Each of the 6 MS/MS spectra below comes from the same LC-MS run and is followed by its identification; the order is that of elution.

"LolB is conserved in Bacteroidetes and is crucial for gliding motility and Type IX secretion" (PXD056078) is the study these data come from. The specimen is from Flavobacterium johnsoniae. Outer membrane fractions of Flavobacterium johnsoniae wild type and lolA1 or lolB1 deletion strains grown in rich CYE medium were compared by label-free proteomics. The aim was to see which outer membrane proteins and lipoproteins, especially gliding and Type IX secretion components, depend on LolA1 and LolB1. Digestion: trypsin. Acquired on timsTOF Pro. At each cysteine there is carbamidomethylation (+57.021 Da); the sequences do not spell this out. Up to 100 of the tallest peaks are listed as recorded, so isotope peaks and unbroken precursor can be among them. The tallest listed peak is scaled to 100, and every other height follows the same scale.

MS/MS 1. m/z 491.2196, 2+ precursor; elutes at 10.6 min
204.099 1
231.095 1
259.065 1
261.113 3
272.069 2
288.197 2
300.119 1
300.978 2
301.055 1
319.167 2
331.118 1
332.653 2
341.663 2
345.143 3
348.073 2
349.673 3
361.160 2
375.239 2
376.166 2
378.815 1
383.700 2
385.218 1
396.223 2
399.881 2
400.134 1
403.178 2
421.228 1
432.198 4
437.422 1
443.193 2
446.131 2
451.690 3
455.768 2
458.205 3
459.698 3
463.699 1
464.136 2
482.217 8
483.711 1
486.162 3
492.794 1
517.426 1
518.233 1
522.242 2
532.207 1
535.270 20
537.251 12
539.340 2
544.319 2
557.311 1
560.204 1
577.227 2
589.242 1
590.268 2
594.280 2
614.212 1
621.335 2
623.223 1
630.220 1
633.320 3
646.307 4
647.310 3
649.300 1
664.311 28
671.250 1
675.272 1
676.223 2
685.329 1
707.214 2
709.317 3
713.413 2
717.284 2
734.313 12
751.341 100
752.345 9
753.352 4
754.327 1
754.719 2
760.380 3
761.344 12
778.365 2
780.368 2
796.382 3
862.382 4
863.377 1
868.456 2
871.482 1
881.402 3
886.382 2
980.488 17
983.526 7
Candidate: TESECSLR (confidence 98%)
Formula: C37H64N12O17S
Calculated monoisotopic mass: 980.4233 Da
Precursor error: +1.4 ppm
Matched intensity: 54%
Neutral mass: 980.425 Da
Residues the ladder does not order: T1-E2, S6-R8
Fragment ions: 231.095 [b2]; 300.119 [b3-18]; 332.653 [y5(2+)]; 375.239 [y3]; 482.217 [p-18(2+)]; 518.233 [y4-17]; 535.270 [y4]; 646.307 [y5-18]; 647.310 [y5-18+i]; 664.311 [y5]; 676.223 [b6-18]; 734.313 [y6-17]; 751.341 [y6]; 752.345 [y6+i]; 753.352 [y6+2i]; 862.382 [y7-18]

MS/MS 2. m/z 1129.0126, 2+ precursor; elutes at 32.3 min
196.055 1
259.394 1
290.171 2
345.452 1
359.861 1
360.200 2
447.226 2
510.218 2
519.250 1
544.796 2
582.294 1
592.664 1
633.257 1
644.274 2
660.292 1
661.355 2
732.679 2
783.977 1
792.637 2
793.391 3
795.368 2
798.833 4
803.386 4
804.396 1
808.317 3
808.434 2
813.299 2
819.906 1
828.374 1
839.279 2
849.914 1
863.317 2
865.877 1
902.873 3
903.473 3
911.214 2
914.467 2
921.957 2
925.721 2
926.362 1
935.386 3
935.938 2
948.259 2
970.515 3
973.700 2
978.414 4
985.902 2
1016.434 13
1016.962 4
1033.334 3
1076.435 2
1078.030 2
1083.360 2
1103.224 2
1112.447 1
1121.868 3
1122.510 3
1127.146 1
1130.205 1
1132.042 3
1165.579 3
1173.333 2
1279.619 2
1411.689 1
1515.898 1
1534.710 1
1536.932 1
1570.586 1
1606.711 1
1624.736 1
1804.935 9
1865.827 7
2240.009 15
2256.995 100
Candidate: NLYNQDTENDNQFTLSAGGR (confidence 90%)
Formula: C93H141N29O37
Calculated monoisotopic mass: 2256.0043 Da
Precursor error: +2.8 ppm
Matched intensity: 7%
Protein match: DUF5777 domain-containing protein (SAMN05444388_103147, A0A1M5KNF6)
Protein positions: 191-210
Organism: Flavobacterium johnsoniae
Neutral mass: 2256.011 Da
Residues the ladder does not order: N1-Q5, D6-E8, D10-Q12, T14-L15, A17-R20
Fragment ions: 360.200 [y4]; 447.226 [y5]; 661.355 [y7]; 808.434 [y8]; 978.414 [b8]; 1165.579 [y11]; 1279.619 [y12]; 1606.711 [y15-18]; 1624.736 [y15]

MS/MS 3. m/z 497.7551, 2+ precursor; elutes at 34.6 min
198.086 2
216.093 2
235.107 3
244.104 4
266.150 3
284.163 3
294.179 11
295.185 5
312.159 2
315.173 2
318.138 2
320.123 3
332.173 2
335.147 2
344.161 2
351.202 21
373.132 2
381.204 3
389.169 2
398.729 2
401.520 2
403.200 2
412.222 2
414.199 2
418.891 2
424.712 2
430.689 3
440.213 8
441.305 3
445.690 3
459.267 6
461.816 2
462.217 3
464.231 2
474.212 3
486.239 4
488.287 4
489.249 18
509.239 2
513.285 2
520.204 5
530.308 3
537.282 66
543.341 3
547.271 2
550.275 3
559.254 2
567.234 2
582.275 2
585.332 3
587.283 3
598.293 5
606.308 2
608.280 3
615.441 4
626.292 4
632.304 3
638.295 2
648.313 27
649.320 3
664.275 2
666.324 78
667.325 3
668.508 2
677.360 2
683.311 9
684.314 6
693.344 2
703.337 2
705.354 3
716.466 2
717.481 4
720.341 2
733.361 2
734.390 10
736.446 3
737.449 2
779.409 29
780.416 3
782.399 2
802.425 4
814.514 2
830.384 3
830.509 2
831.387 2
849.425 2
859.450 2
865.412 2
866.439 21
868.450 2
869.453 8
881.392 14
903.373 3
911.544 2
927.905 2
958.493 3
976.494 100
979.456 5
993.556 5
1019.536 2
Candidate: QSIEWGFK (confidence 99%)
Formula: C47H67N11O13
Calculated monoisotopic mass: 993.4920 Da
Precursor error: +3.7 ppm
Matched intensity: 47%
Neutral mass: 993.496 Da
Residues the ladder does not order: F7-K8
Fragment ions: 198.086 [b2-18]; 294.179 [y2]; 295.185 [y2+i]; 351.202 [y3]; 381.204 [y6-18(2+)]; 440.213 [b4-18]; 537.282 [y4]; 626.292 [b5-18]; 648.313 [y5-18]; 649.320 [y5-18+i]; 666.324 [y5]; 667.325 [y5+i]; 683.311 [b6-18]; 684.314 [b6-18+i]; 779.409 [y6]; 780.416 [y6+i]; 830.384 [b7-18]; 831.387 [b7-18+i]; 866.439 [y7]

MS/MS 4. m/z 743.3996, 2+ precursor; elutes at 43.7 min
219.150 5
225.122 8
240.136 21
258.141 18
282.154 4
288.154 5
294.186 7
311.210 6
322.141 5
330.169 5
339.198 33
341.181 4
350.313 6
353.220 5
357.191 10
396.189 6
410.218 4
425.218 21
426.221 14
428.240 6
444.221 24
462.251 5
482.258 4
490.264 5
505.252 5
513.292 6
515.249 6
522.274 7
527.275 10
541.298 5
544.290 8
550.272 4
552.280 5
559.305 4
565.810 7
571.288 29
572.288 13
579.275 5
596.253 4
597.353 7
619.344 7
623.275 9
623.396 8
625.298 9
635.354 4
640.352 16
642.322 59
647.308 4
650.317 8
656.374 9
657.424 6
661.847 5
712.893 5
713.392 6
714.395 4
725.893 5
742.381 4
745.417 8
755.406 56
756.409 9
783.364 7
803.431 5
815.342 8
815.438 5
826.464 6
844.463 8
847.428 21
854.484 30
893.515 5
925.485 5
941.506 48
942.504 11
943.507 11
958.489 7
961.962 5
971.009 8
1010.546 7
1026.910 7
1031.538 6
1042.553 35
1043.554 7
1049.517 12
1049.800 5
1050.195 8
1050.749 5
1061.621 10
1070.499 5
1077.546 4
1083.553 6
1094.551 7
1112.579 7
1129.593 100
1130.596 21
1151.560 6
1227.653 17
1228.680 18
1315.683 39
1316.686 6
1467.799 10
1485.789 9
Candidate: GISVSTSVLAFNYK (confidence 99%)
Formula: C68H108N16O21
Calculated monoisotopic mass: 1484.7875 Da
Precursor error: -1.9 ppm
Matched intensity: 55%
Protein match: Peptide chain release factor 3 (prfC, A0A1M6S857)
Protein positions: 64-77
Organism: Flavobacterium johnsoniae
Neutral mass: 1484.785 Da
Residues the ladder does not order: G1-I2, F11-K14
Fragment ions: 240.136 [b3-18]; 258.141 [b3]; 288.154 [int VST]; 339.198 [b4-18]; 462.251 [y8-18(2+)]; 527.275 [b6-18]; 571.288 [y4]; 572.288 [y4+i]; 625.298 [y5-17]; 642.322 [y5]; 713.392 [b8-18]; 714.395 [b8-18+i]; 755.406 [y6]; 756.409 [y6+i]; 826.464 [b9-18]; 844.463 [b9]; 854.484 [y7]; 941.506 [y8]; 942.504 [y8+i]; 943.507 [y8+2i]; 1042.553 [y9]; 1043.554 [y9+i]; 1112.579 [y10-17]; 1129.593 [y10]; 1130.596 [y10+i]; 1228.680 [y11]; 1315.683 [y12]; 1316.686 [y12+i]; 1485.789 [p]

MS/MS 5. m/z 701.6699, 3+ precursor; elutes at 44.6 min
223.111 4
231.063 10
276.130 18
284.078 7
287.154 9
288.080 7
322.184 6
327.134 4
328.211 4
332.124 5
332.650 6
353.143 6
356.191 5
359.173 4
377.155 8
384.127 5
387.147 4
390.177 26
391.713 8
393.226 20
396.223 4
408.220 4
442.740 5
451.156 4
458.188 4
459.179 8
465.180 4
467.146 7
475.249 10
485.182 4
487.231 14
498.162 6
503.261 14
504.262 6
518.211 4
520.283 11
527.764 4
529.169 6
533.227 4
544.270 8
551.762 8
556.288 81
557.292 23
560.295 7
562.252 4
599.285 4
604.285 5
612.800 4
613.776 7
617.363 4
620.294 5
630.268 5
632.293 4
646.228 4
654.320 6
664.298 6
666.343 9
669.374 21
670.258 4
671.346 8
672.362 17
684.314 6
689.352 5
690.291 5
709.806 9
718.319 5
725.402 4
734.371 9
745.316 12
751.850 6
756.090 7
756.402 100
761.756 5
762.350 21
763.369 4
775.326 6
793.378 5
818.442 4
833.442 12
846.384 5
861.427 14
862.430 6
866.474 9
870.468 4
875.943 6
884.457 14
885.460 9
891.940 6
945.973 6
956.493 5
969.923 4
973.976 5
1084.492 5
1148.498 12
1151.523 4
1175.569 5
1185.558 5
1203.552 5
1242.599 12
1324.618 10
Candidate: FQNICVVGDDAQSIYAFR (confidence 99%)
Formula: C93H139N25O29S
Calculated monoisotopic mass: 2101.9891 Da
Precursor error: -0.6 ppm
Matched intensity: 51%
Neutral mass: 2101.988 Da
Residues the ladder does not order: F1-Q2, C5-V6, F17-R18
Fragment ions: 231.063 [int DD]; 276.130 [b2]; 288.080 [int GDD]; 322.184 [y2]; 356.191 [int QNI]; 359.173 [int CVV]; 390.177 [b3]; 393.226 [y3]; 442.740 [y7(2+)]; 487.231 [int NICV]; 503.261 [b4]; 504.262 [b4+i]; 556.288 [y4]; 557.292 [y4+i]; 669.374 [y5]; 756.402 [y6]; 762.350 [b6]; 861.427 [b7]; 862.430 [b7+i]; 884.457 [y7]; 885.460 [y7+i]; 1148.498 [b10]; 1185.558 [y10]; 1242.599 [y11]; 1324.618 [y12-17]

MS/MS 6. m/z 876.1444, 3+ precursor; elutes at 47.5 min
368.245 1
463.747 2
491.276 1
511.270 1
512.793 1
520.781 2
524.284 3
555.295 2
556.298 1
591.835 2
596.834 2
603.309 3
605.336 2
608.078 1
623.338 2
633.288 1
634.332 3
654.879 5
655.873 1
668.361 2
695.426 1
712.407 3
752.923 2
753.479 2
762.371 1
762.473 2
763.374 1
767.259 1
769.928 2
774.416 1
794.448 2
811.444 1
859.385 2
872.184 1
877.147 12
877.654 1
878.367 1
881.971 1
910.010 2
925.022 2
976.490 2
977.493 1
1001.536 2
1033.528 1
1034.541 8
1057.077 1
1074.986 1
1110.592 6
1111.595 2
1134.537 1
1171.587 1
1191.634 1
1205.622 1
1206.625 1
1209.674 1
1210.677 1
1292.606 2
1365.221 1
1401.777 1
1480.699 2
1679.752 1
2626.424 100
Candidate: LRENINALDAVVITAGTLESGDKAR (confidence 90%)
Formula: C111H192N34O39
Calculated monoisotopic mass: 2625.4086 Da
Precursor error: +1.1 ppm
Matched intensity: 65%
Protein match: Outer membrane cobalamin receptor protein (SAMN05444388_102490, A0A1M5JE59)
Protein positions: 94-118
Organism: Flavobacterium johnsoniae
Neutral mass: 2625.411 Da
Residues the ladder does not order: L1-A7, L8-D9, T14-A15, T17-L18, E19-R25
Fragment ions: 511.270 [b9-18(2+)]; 603.309 [y12(2+)]; 605.336 [b11(2+)]; 654.879 [b12(2+)]; 752.923 [b14-18(2+)]; 762.371 [y7]; 763.374 [y7+i]; 794.448 [y16(2+)]; 811.444 [b7]; 976.490 [y9]; 977.493 [y9+i]; 1033.528 [y10]; 1110.592 [b10]; 1111.595 [b10+i]; 1191.634 [b11-18]; 1205.622 [y12]; 1206.625 [y12+i]; 1209.674 [b11]; 1210.677 [b11+i]; 2626.424 [p]